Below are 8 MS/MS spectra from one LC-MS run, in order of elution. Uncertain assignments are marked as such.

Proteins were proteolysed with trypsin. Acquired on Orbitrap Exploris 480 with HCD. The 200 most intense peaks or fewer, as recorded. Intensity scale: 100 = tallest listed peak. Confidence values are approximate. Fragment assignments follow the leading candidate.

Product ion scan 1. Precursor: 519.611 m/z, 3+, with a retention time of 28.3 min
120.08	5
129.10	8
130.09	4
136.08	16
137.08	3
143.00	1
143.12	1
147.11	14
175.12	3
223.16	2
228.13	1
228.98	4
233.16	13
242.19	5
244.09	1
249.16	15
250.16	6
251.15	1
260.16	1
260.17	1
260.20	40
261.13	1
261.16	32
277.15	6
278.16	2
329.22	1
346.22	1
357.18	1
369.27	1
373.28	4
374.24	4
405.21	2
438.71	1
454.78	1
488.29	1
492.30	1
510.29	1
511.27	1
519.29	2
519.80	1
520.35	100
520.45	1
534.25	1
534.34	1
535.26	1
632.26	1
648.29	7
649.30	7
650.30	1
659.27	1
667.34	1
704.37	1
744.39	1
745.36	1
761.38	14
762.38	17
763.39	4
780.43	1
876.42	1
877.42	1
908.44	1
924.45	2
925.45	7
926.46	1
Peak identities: y1 +R = 175.12; y3 +AK = 374.24; y4 +N = 488.29; y6 +SE = 704.37; y7 +G = 761.38; y8 +D = 876.42; y8++ = 438.71; b2 +HI = 251.15; b5 +LVA = 534.34; b3-H2O = 346.22; a2 = 223.16; F immonium = 120.08; y8 iso1 = 877.42
Top hit: HILVAFDGSENAKR
Certainty: 90%
Elemental formula: C68H109N21O21; Theoretical neutral mass: 1555.8107 Da; Backbone bonds with an ion: 8 of 13; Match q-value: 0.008

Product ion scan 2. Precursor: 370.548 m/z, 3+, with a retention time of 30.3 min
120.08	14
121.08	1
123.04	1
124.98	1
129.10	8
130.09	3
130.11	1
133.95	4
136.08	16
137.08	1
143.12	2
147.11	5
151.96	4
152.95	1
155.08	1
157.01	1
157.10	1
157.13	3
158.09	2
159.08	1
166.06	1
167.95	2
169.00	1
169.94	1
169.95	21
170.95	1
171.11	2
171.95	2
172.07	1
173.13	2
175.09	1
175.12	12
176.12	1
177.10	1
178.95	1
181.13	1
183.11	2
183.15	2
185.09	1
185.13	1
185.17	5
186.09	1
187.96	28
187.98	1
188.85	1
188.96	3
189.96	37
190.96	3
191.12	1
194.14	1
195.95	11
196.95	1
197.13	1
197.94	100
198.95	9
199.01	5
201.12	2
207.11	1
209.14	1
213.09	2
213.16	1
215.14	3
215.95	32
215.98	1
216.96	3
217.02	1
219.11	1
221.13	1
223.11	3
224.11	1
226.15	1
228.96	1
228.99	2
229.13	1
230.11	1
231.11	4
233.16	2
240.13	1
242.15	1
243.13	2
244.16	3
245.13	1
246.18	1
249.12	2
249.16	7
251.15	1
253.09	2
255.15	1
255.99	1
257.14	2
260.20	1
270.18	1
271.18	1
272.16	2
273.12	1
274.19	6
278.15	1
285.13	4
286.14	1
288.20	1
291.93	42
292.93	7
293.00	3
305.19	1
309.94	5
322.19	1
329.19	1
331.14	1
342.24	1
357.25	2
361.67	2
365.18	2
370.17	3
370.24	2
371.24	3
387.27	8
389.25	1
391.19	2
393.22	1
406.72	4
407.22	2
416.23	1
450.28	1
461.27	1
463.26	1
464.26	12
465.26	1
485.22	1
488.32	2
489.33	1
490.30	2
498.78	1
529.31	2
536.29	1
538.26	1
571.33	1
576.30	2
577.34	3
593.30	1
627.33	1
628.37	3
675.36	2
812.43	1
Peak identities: y1 +K = 147.11; y3 +GT = 305.19; y5 +GV = 461.27; y6 +D = 576.30; y7 +V = 675.36; y8 +H = 812.43; y8++ = 406.72; y9++ +I = 463.26; y10++ +A = 498.78; b2 +LA = 185.13; y1-H2O = 129.10; y1-NH3 = 130.09; a2 = 157.13; y1-H2O iso1 = 130.11; y8++ iso1 = 407.22
Top hit: LAIHVDGVGTK
Certainty: 90%
Elemental formula: C49H84N14O15; Theoretical neutral mass: 1108.6241 Da; Backbone bonds with an ion: 8 of 10; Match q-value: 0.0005

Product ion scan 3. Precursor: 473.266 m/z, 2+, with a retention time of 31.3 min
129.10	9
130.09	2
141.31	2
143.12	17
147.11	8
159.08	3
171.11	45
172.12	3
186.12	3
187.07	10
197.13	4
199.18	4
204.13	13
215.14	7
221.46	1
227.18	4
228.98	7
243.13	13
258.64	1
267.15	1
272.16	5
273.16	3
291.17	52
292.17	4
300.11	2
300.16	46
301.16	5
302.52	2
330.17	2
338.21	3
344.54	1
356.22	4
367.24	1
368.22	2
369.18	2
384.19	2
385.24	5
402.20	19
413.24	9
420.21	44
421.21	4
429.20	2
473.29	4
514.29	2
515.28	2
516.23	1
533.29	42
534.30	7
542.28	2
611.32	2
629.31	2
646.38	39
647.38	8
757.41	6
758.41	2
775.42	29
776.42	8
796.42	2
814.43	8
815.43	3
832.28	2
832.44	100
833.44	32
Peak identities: y1 +K = 147.11; y2 +G = 204.13; y3 +S = 291.17; y4 +E = 420.21; y5 +I = 533.29; y5++ = 267.15; y6 +L = 646.38; y7 +E = 775.42; y8 +G = 832.44; b2 +LG = 171.11; b3 +E = 300.16; b4 +L = 413.24; y1-H2O = 129.10; y1-NH3 = 130.09; y2-H2O = 186.12; y3-H2O = 273.16; y4-H2O = 402.20; y5-H2O = 515.28; y7-H2O = 757.41; y8-H2O = 814.43; a2 = 143.12; a3 = 272.16; a4 = 385.24; int. GE-CO = 159.08; int. GE = 187.07; int. LI-CO = 199.18; int. EL-CO = 215.14; int. LI = 227.18; int. EL = 243.13; int. IES = 330.17; int. ELI-H2O = 338.21; int. ELI = 356.22; b2 iso1 = 172.12; y3 iso1 = 292.17; b3 iso1 = 301.16; y4 iso1 = 421.21; y5 iso1 = 534.30; y6 iso1 = 647.38; y7-H2O iso1 = 758.41; y7 iso1 = 776.42; y8-H2O iso1 = 815.43; y8 iso1 = 833.44
Top hit: LGELIESGK
Certainty: 99%
Elemental formula: C41H72N10O15; Theoretical neutral mass: 944.5179 Da; Backbone bonds with an ion: 8 of 8; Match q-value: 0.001

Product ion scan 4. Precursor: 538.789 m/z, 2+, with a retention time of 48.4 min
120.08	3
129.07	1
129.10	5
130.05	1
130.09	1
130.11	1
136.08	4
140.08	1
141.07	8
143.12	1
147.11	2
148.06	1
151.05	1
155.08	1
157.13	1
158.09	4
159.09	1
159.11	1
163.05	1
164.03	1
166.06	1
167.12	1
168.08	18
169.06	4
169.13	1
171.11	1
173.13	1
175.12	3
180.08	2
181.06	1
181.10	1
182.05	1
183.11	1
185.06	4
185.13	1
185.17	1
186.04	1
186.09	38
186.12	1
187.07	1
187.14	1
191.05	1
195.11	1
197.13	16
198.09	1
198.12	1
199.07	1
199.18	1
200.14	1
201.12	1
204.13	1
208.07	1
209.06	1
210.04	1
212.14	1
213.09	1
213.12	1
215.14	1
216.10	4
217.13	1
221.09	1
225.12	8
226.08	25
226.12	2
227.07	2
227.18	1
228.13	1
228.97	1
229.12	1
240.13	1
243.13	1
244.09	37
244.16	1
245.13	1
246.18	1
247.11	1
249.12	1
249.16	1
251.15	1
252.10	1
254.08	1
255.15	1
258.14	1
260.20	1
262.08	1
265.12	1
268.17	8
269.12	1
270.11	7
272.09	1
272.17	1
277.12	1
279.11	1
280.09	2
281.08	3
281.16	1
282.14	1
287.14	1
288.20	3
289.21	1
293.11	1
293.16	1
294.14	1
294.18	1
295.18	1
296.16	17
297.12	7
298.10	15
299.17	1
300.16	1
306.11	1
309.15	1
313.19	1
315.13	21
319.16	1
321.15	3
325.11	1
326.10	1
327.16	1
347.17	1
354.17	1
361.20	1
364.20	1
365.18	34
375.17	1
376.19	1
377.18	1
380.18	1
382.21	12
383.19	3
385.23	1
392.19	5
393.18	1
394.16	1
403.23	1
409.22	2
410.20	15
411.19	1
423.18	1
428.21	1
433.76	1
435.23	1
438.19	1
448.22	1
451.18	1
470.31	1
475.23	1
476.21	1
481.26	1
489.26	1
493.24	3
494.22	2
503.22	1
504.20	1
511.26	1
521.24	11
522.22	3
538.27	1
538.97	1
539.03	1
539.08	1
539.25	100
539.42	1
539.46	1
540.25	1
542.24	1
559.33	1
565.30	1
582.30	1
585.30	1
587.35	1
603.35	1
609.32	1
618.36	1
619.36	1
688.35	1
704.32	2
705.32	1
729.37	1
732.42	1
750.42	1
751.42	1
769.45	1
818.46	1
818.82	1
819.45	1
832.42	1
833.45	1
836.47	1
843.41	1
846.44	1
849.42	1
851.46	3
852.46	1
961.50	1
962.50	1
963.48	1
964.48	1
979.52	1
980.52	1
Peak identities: y1 +R = 175.12; y2 +L = 288.20; y3 +D = 403.23; y5 +SL = 603.35; y6 +F = 750.42; y7 +T = 851.46; y8 +Q = 979.52; b2 +PQ = 226.12; b3 +T = 327.16; y1-NH3 = 158.09; y7-H2O = 833.45; y8-H2O = 961.50; y8-NH3 = 962.50; y8-H2O++ = 481.26; b3-H2O = 309.15; a2 = 198.12; a3 = 299.17; F immonium = 120.08; y2 iso1 = 289.21; y6 iso1 = 751.42; y7 iso1 = 852.46
Top hit: PQTFSLDLR
Certainty: 90%
Elemental formula: C48H77N13O15; Theoretical neutral mass: 1075.5662 Da; Backbone bonds with an ion: 7 of 8; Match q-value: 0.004

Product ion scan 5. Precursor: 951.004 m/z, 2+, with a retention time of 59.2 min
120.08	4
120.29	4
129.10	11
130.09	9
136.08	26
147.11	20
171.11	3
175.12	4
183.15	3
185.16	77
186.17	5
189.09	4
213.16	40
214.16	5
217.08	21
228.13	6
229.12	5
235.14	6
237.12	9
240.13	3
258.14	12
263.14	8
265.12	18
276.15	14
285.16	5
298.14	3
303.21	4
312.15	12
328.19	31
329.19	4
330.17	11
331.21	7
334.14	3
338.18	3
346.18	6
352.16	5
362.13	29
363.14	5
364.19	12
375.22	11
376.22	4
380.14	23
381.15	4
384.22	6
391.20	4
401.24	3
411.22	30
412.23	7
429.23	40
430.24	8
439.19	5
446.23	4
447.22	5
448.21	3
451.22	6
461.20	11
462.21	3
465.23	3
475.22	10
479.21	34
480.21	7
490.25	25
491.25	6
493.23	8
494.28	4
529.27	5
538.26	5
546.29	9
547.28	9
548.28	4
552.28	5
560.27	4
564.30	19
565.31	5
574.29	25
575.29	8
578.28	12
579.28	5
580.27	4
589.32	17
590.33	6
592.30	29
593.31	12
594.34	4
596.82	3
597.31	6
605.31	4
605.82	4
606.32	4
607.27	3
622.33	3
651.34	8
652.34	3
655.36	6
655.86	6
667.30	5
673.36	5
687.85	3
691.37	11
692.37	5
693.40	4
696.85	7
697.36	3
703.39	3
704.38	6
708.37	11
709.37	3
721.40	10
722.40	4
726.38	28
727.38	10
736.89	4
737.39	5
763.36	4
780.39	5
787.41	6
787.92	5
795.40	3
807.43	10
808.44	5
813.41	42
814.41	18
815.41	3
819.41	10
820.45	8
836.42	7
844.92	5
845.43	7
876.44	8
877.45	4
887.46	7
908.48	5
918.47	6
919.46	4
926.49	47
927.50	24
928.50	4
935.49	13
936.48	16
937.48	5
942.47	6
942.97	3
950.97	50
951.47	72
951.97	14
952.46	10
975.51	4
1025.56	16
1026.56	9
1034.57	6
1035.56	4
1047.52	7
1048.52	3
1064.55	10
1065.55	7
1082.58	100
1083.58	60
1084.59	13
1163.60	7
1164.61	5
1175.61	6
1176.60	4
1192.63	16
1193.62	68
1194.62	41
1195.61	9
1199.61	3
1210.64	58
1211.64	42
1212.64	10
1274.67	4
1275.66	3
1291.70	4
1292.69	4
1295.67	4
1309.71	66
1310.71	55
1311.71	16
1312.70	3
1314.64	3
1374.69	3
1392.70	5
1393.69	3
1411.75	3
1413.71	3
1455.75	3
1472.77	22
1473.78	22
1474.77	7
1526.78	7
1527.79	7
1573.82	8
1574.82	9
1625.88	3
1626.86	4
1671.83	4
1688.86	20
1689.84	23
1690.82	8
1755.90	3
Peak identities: y1 +K = 147.11; y2 +E = 276.15; y3 +V = 375.22; y4 +D = 490.25; y5 +V = 589.32; y6 +H = 726.38; y7 +S = 813.41; y8 +L = 926.49; y9 +V = 1025.56; y10 +G = 1082.58; y11 +Q = 1210.64; y11++ = 605.82; y12 +V = 1309.71; y12++ = 655.36; y13 +Y = 1472.77; y13++ = 736.89; y14 +T = 1573.82; y14++ = 787.41; y15++ +D = 844.92; b2 +VI = 213.16; b3 +D = 328.19; b4 +T = 429.23; b5 +Y = 592.30; b6 +V = 691.37; b8 +QG = 876.44; b9 +V = 975.51; b12 +LSH = 1312.70; b13 +V = 1411.75; b14 +D = 1526.78; y1-H2O = 129.10; y1-NH3 = 130.09; y2-H2O = 258.14; y6-H2O = 708.37; y7-H2O = 795.40; y8-H2O = 908.48; y11-H2O = 1192.63; y11-NH3 = 1193.62; y11-H2O++ = 596.82; y11-NH3++ = 597.31; y12-H2O = 1291.70; y12-NH3 = 1292.69; y13-NH3 = 1455.75; y15-NH3 = 1671.83; b4-H2O = 411.22; b5-H2O = 574.29; b6-H2O = 673.36; b12-NH3 = 1295.67; a2 = 185.16; a4 = 401.24; a5 = 564.30; int. DT-CO = 189.09; int. DT = 217.08; int. VQ = 228.13; int. ID = 229.12; int. YV-CO = 235.14; int. TY-CO = 237.12; int. YV = 263.14; int. TY = 265.12; int. VQG = 285.16; int. IDT-H2O = 312.15; int. IDT = 330.17; int. LSH = 338.18; int. TYV-H2O = 346.18; int. DTY-H2O = 362.13; int. TYV = 364.19; int. DTY = 380.14; int. YVQ = 391.20; int. SHVD = 439.19; int. DTYV = 479.21; int. IDTY = 493.23; Y immonium = 136.08; a2 iso1 = 186.17; b2 iso1 = 214.16; b3 iso1 = 329.19; int. DTY-H2O iso1 = 363.14; y3 iso1 = 376.22; int. DTY iso1 = 381.15; b4-H2O iso1 = 412.23; b4 iso1 = 430.24; int. DTYV iso1 = 480.21; y4 iso1 = 491.25; a5 iso1 = 565.31; b5-H2O iso1 = 575.29; y5 iso1 = 590.33; y11++ iso1 = 606.32; y12++ iso1 = 655.86; b6 iso1 = 692.37; y6-H2O iso1 = 709.37; y6 iso1 = 727.38; y13++ iso1 = 737.39; y14++ iso1 = 787.92; y7 iso1 = 814.41; y7 iso2 = 815.41; y15++ iso1 = 845.43; b8 iso1 = 877.45; y8 iso1 = 927.50; y8 iso2 = 928.50; y9 iso1 = 1026.56; y10 iso1 = 1083.58; y10 iso2 = 1084.59; y11-NH3 iso1 = 1194.62; y11-NH3 iso2 = 1195.61; y11 iso1 = 1211.64; y11 iso2 = 1212.64; y12 iso1 = 1310.71; y12 iso2 = 1311.71; y13 iso1 = 1473.78; y13 iso2 = 1474.77; b14 iso1 = 1527.79; y14 iso1 = 1574.82
Top hit: VIDTYVQGVLSHVDVEK
Certainty: 99%
Elemental formula: C85H137N21O28; Theoretical neutral mass: 1899.9942 Da; Backbone bonds with an ion: 15 of 16; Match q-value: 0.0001

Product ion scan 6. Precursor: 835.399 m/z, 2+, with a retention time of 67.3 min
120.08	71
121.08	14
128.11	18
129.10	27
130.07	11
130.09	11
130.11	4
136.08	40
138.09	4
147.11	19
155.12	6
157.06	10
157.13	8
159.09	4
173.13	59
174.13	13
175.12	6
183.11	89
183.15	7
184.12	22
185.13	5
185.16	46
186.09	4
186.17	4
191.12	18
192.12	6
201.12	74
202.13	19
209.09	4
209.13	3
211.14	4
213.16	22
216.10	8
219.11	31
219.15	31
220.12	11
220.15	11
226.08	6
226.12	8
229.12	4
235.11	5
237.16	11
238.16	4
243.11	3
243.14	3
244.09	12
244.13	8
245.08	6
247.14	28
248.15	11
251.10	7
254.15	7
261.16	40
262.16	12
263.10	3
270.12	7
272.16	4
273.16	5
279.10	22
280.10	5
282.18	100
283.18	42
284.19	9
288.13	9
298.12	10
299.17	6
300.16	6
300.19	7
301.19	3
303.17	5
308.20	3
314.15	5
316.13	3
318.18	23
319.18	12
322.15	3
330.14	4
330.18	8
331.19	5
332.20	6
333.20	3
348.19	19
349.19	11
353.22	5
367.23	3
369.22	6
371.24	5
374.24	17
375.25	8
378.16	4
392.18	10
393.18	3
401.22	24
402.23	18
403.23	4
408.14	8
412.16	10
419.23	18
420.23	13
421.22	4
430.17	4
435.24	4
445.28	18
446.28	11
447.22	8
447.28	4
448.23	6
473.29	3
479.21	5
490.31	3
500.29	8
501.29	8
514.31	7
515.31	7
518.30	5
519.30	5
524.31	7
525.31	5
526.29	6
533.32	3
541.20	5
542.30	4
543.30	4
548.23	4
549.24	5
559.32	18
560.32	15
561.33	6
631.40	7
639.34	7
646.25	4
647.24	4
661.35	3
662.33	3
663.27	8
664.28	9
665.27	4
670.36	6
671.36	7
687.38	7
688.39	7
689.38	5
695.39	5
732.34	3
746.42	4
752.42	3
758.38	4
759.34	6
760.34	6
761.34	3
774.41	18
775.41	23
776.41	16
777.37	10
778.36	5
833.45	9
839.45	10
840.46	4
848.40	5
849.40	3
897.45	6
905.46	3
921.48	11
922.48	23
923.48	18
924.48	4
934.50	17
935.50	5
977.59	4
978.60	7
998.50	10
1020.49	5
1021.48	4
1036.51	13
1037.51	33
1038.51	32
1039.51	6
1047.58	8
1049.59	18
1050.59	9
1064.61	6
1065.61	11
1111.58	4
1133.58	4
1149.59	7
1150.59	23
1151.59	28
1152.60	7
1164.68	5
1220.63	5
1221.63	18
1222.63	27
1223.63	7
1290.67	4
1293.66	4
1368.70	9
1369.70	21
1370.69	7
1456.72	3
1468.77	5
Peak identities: y1 +R = 175.12; y2 +M(+15.99) = 322.15; y3 +I = 435.24; y5 +FI = 695.39; y7 +SD = 897.45; y8 +T = 998.50; y9 +L = 1111.58; b2 +EW = 316.13; b3 +N = 430.17; y6-CH4SO = 746.42; y7-CH4SO = 833.45; y8-CH4SO = 934.50; y9-CH4SO = 1047.58; y10-H2O = 1222.63; y11-CH4SO = 1290.67; b2-H2O = 298.12; b3-H2O = 412.16; b4-H2O = 541.20; a2 = 288.13; F immonium = 120.08; W immonium = 159.09; F immonium iso1 = 121.08; y8-CH4SO iso1 = 935.50; y10-H2O iso1 = 1223.63
Top hit: EWNELTSDFIIM(+15.99)R
Certainty: 90%
Elemental formula: C74H112N18O24S; Theoretical neutral mass: 1668.7818 Da; Backbone bonds with an ion: 9 of 12; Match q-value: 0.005

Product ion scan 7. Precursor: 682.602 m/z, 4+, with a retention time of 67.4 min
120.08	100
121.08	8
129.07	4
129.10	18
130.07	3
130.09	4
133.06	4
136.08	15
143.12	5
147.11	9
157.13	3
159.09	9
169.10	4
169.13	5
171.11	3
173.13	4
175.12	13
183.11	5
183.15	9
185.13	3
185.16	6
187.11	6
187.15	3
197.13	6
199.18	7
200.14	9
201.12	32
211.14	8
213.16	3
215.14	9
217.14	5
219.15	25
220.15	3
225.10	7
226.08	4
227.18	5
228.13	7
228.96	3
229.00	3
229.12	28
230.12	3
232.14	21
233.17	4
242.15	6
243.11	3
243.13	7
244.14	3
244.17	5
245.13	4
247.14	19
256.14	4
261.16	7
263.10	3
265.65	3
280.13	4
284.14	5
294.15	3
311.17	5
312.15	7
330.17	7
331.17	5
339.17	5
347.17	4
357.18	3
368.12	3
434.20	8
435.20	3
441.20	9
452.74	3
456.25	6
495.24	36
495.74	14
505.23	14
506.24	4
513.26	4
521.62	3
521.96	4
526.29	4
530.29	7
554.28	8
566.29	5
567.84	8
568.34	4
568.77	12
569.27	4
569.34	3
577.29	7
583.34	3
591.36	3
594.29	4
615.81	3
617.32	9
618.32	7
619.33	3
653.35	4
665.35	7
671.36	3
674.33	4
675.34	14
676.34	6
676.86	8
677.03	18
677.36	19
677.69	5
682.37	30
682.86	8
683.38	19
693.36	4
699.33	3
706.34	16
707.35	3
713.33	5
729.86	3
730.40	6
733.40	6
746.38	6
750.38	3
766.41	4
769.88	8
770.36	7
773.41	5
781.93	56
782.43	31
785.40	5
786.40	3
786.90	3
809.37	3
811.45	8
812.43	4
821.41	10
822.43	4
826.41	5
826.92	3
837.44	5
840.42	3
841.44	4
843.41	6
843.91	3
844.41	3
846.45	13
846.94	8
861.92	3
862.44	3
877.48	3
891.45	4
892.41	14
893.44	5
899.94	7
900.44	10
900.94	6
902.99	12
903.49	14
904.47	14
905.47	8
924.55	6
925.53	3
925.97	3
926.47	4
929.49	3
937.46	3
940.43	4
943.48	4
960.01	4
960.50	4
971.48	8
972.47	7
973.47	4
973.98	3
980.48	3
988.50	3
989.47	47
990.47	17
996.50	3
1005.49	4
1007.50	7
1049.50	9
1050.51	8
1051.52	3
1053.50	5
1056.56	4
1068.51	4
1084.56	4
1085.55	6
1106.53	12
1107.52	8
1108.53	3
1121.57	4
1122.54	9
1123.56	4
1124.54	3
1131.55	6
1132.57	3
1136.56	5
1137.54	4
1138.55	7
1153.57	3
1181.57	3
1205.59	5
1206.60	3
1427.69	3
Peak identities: y1 +K = 147.11; y2 +N = 261.16; y5 +PAT = 530.29; y5++ = 265.65; y6 +S = 617.32; y7 +L = 730.40; y8 +F = 877.48; y13++ = 733.40; b2 +AG = 129.07; b9 = 940.43; b11 +GA = 1068.51; b12 +H = 1205.59; b14++ +GY = 713.33; b15++ +L = 769.88; b16++ +I = 826.41; b17++ +A = 861.92; b18++ +Q = 925.97; y1-H2O = 129.10; y1-NH3 = 130.09; y5-NH3 = 513.26; y9-NH3 = 988.50; b12-H2O++ = 594.29; F immonium = 120.08; Y immonium = 136.08; F immonium iso1 = 121.08; y6 iso1 = 618.32; y6 iso2 = 619.33; b16++ iso1 = 826.92; b18++ iso1 = 926.47; b12 iso1 = 1206.60
Top hit: AGFDGIELHGAHGYLIAQFLSPATNK
Certainty: 75%
Alternative assignments: AGFDGIELHGAHGYLLAQFLSPATNK (confidence 15%)
I/L variants: identical fragment masses.

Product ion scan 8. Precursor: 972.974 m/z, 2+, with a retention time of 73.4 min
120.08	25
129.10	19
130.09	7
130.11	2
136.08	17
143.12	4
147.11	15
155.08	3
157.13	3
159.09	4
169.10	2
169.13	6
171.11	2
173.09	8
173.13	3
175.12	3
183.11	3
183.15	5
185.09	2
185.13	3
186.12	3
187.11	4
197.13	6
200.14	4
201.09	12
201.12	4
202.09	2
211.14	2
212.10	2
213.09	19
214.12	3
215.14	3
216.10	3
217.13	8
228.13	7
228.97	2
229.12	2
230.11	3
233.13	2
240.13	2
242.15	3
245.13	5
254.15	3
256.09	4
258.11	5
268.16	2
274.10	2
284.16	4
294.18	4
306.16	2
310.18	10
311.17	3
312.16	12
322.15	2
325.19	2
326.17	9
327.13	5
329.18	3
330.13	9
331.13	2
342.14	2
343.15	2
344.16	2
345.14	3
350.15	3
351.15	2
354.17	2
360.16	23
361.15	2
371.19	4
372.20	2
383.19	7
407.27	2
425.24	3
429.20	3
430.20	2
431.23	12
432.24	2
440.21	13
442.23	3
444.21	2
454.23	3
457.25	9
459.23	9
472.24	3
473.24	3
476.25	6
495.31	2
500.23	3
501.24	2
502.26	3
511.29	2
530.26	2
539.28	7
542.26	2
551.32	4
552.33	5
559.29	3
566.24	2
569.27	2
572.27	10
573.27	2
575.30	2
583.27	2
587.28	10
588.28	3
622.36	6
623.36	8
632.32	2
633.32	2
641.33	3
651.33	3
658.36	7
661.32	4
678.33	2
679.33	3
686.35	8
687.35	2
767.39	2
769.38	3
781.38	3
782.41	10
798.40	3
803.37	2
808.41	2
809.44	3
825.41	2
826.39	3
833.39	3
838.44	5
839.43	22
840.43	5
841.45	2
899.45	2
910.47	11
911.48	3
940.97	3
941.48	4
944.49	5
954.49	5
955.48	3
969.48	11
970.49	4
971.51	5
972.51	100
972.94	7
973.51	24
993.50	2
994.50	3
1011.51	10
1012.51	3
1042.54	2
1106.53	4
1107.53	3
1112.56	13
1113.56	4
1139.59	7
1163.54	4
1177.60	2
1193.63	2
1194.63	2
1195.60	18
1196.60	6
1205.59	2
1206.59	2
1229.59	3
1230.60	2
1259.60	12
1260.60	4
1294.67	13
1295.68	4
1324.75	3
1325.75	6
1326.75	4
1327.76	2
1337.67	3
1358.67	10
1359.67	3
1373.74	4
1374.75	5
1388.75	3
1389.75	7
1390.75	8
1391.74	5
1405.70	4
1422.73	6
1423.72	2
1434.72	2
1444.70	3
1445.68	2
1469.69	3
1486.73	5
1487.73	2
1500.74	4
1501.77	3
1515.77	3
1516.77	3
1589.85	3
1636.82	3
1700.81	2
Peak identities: y1 +K = 147.11; y2 +Y = 310.18; y3 +F = 457.25; y4 +D = 572.27; y6 +PI = 782.41; y7 +G = 839.43; y8 +A = 910.47; y9 +T = 1011.51; y10 +T = 1112.56; y11 +M(+15.99) = 1259.60; y12 +V = 1358.67; y13 +Q = 1486.73; y15 +DV = 1700.81; b2 +FP = 245.13; b3 +D = 360.16; b4 +V = 459.23; b5 +Q = 587.28; b6 +V = 686.35; b7 +M(+15.99) = 833.39; b10 +TTA = 1106.53; b11 +G = 1163.54; y1-H2O = 129.10; y1-NH3 = 130.09; y3-NH3 = 440.21; y9-H2O = 993.50; y9-NH3 = 994.50; y11-CH4SO = 1195.60; y12-CH4SO = 1294.67; y13-CH4SO = 1422.73; y13-NH3 = 1469.69; y15-CH4SO = 1636.82; b3-H2O = 342.14; b5-H2O = 569.27; b7-CH4SO = 769.38; b12-CH4SO = 1196.60; a2 = 217.13; a4 = 431.23; a5 = 559.29; a6 = 658.36; prec-CH4SO++ = 940.97; int. TAG-H2O = 212.10; int. TAG = 230.11; int. GPI = 268.16; int. PDV = 312.16; int. PID = 326.17; int. GPID = 383.19; int. DVQV = 442.23; int. PIDF = 473.24; int. PDVQV = 539.28; F immonium = 120.08; Y immonium = 136.08; y1-H2O iso1 = 130.11; a4 iso1 = 432.24; y4 iso1 = 573.27; b6 iso1 = 687.35; y7 iso1 = 840.43; y8 iso1 = 911.48; prec-CH4SO++ iso1 = 941.48; y9 iso1 = 1012.51; b10 iso1 = 1107.53; y10 iso1 = 1113.56; y11 iso1 = 1260.60; y12-CH4SO iso1 = 1295.68; y12 iso1 = 1359.67; y13-CH4SO iso1 = 1423.72; y13 iso1 = 1487.73
Top hit: FPDVQVM(+15.99)TTAGPIDFYK
Certainty: 99%
Elemental formula: C90H133N19O27S; Theoretical neutral mass: 1943.9339 Da; Backbone bonds with an ion: 14 of 16; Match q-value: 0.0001